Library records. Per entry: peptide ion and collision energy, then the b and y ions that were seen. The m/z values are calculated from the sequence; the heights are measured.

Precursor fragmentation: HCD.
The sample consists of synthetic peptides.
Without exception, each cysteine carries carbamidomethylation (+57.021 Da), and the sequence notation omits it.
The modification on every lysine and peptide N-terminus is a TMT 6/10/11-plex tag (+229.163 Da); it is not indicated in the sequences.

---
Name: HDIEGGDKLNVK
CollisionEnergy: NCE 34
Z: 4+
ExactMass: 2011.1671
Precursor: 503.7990
peaks:
  184.118: 9  # b(1)++
  238.176: 1  # y(2)++
  241.632: 47  # b(2)++
  298.174: 24  # b(3)++
  362.695: 33  # b(4)++
  367.229: 21  # b(1)
  376.276: 49  # y(1)
  391.206: 11  # b(5)++
  419.716: 4  # b(6)++
  437.575: 24  # b(8)+++
  475.270: 2  # b(9)+++
  475.344: 25  # y(2)
  477.230: 8  # b(7)++
  482.256: 100  # b(2)
  513.284: 1  # b(10)+++
  530.368: 20  # y(5)++
  546.307: 1  # b(11)+++
  587.882: 7  # y(6)++
  589.387: 23  # y(3)
  595.340: 20  # b(3)
  616.392: 14  # y(7)++
  644.903: 77  # y(8)++
  655.859: 14  # b(8)++
  702.471: 5  # y(4)
  709.424: 42  # y(9)++
  712.401: 4  # b(9)++
  724.383: 6  # b(4)
  765.966: 1  # y(10)++
  769.422: 5  # b(10)++
  781.404: 1  # b(5)
  953.453: 1  # b(7)

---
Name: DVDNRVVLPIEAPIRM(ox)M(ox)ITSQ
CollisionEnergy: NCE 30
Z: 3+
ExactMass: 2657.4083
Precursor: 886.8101
peaks:
  147.076: 21  # y(1)
  234.108: 14  # y(2)
  345.197: 14  # b(1)
  415.222: 21  # b(5)++
  514.290: 21  # b(7)++
  559.292: 100  # b(3)
  570.832: 43  # b(8)++
  619.359: 14  # b(9)++
  675.901: 21  # b(10)++
  740.422: 50  # b(11)++
  775.941: 36  # b(12)++
  1050.569: 14  # y(18)++
  1140.657: 7  # b(8)

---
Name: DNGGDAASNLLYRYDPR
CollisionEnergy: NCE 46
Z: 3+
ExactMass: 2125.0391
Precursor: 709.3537
peaks:
  175.119: 60  # y(1)
  272.172: 100  # y(2)
  345.197: 8  # b(1)
  459.240: 3  # b(2)
  516.262: 3  # b(3)
  573.283: 2  # b(4)
  688.310: 18  # b(5)
  759.347: 8  # b(6)
  830.384: 4  # b(7)
  917.416: 2  # b(8)
  1031.459: 5  # b(9)
  1095.595: 2  # y(8)

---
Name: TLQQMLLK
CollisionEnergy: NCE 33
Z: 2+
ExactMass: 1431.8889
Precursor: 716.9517
peaks:
  331.218: 40  # b(1)
  376.276: 100  # y(1)
  444.302: 40  # b(2)
  489.360: 40  # y(2)
  572.361: 40  # b(3)
  602.444: 20  # y(3)
  700.419: 40  # b(4)
  733.484: 40  # y(4)
  831.460: 40  # b(5)
  861.543: 20  # y(5)
  944.544: 40  # b(6)
  989.602: 20  # y(6)
  1057.628: 20  # b(7)
  1102.686: 20  # y(7)

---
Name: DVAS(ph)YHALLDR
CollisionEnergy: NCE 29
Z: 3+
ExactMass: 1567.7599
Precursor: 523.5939
peaks:
  175.119: 32  # y(1)
  290.146: 4  # y(2)
  345.197: 5  # b(1)
  362.709: 36  # y(6)++
  403.230: 20  # y(3)
  444.240: 12  # y(7)++
  491.715: 4  # b(6)++
  516.314: 60  # y(4)
  527.234: 3  # b(7)++
  527.740: 2  # y(8)++
  583.776: 2  # b(8)++
  587.351: 100  # y(5)
  697.831: 3  # b(10)++
  724.410: 9  # y(6)

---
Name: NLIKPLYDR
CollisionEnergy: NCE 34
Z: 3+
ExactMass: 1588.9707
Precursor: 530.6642
peaks:
  175.119: 100  # y(1)
  344.213: 14  # b(1)
  457.297: 14  # b(2)
  464.323: 69  # b(4)++
  510.806: 7  # y(6)++
  567.348: 7  # y(7)++
  569.392: 21  # b(6)++
  570.381: 10  # b(3)
  623.890: 7  # y(8)++
  650.923: 7  # b(7)++
  663.346: 14  # y(5)
  708.437: 76  # b(8)++

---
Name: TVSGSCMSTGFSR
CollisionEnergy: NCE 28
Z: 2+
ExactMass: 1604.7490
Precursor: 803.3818
peaks:
  175.119: 51  # y(1)
  262.151: 11  # y(2)
  331.218: 100  # b(1)
  393.184: 5  # y(7)++
  409.219: 6  # y(3)
  430.286: 76  # b(2)
  466.241: 10  # y(4)
  517.318: 31  # b(3)
  567.289: 9  # y(5)
  574.340: 10  # b(4)
  654.321: 12  # y(6)
  661.372: 15  # b(5)
  821.402: 23  # b(6)
  952.443: 8  # b(7)
  1039.475: 10  # b(8)
  1089.445: 10  # y(10)
  1176.477: 20  # y(11)
  1275.546: 8  # y(12)
  1431.645: 11  # b(12)

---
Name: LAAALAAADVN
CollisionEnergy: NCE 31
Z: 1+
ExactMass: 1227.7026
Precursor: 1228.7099
peaks:
  343.254: 26  # b(1)
  414.291: 35  # b(2)
  485.328: 53  # b(3)
  556.366: 100  # b(4)
  669.450: 99  # b(5)
  740.487: 96  # b(6)
  811.524: 64  # b(7)
  882.561: 27  # b(8)
  997.588: 53  # b(9)
  1096.656: 13  # b(10)

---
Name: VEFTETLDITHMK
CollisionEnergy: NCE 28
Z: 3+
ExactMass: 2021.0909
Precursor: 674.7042
peaks:
  322.691: 89  # y(3)++
  329.239: 8  # b(1)
  373.215: 58  # y(4)++
  376.276: 78  # y(1)
  429.757: 55  # y(5)++
  458.281: 9  # b(2)
  487.271: 17  # y(6)++
  507.316: 100  # y(2)
  543.813: 8  # y(7)++
  594.336: 12  # y(8)++
  605.350: 9  # b(3)
  644.375: 89  # y(3)
  706.397: 8  # b(4)
  745.423: 67  # y(4)
  758.398: 31  # b(11)++
  782.916: 7  # y(11)++
  823.919: 16  # b(12)++
  835.440: 30  # b(5)
  847.437: 13  # y(12)++
  858.507: 9  # y(5)
  936.488: 18  # b(6)
  973.534: 11  # y(6)
  1049.572: 10  # b(7)
  1164.599: 44  # b(8)
  1277.683: 13  # b(9)
  1378.730: 12  # b(10)

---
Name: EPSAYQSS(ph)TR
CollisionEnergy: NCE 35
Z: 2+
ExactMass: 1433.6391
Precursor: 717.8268
peaks:
  175.119: 26  # y(1)
  276.167: 33  # y(2)
  359.213: 100  # b(1)
  543.298: 4  # b(3)
  614.335: 22  # b(4)
  777.398: 17  # b(5)
  905.457: 23  # b(6)
  992.489: 3  # b(7)

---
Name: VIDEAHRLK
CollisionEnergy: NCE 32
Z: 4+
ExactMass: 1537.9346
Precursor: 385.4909
peaks:
  261.511: 18  # y(4)+++
  285.190: 10  # y(5)+++
  323.234: 16  # y(3)++
  329.239: 100  # b(1)
  366.547: 1  # y(7)+++
  376.276: 22  # y(1)
  388.563: 2  # b(8)+++
  391.764: 77  # y(4)++
  427.282: 86  # y(5)++
  442.323: 35  # b(2)
  489.360: 16  # y(2)
  491.803: 44  # y(6)++
  549.317: 54  # y(7)++
  557.350: 61  # b(3)
  605.859: 5  # y(8)++
  686.392: 16  # b(4)
  757.429: 2  # b(5)

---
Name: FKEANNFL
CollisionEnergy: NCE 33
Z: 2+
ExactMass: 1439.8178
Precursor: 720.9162
peaks:
  279.170: 5  # y(2)
  377.239: 7  # b(1)
  467.792: 11  # b(4)++
  524.813: 28  # b(5)++
  581.835: 100  # b(6)++
  655.369: 54  # b(7)++
  734.497: 2  # b(2)
  863.539: 2  # b(3)
  934.576: 2  # b(4)
  1048.619: 3  # b(5)
  1064.594: 3  # y(7)
  1162.662: 3  # b(6)

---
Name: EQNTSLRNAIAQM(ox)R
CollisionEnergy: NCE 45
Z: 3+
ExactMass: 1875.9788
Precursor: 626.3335
peaks:
  175.119: 100  # y(1)
  261.129: 2  # y(4)++
  322.154: 1  # y(2)
  359.213: 57  # b(1)
  450.213: 1  # y(3)
  487.271: 58  # b(2)
  521.250: 5  # y(4)
  529.793: 31  # b(7)++
  586.815: 44  # b(8)++
  601.314: 61  # b(3)
  622.333: 67  # b(9)++
  634.334: 2  # y(5)
  678.875: 43  # b(10)++
  702.362: 39  # b(4)
  714.394: 28  # b(11)++
  778.423: 11  # b(12)++
  789.394: 52  # b(5)
  819.414: 6  # y(7)
  902.478: 19  # b(6)
  1172.622: 8  # b(8)
  1175.631: 2  # y(10)
  1243.659: 6  # b(9)
  1356.743: 2  # b(10)
  1427.780: 2  # b(11)

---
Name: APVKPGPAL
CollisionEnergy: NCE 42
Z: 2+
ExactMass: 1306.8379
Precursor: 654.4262
peaks:
  203.139: 2  # y(2)
  300.192: 28  # y(3)
  301.207: 100  # b(1)
  357.213: 12  # y(4)
  398.260: 13  # b(2)
  427.797: 55  # b(4)++
  454.266: 47  # y(5)
  476.323: 3  # b(5)++
  497.328: 21  # b(3)
  504.326: 3  # y(8)++
  504.834: 27  # b(6)++
  553.360: 3  # b(7)++
  588.879: 8  # b(8)++
  811.524: 13  # y(6)
  854.586: 5  # b(4)
  910.592: 1  # y(7)
  1007.645: 15  # y(8)
  1008.661: 9  # b(6)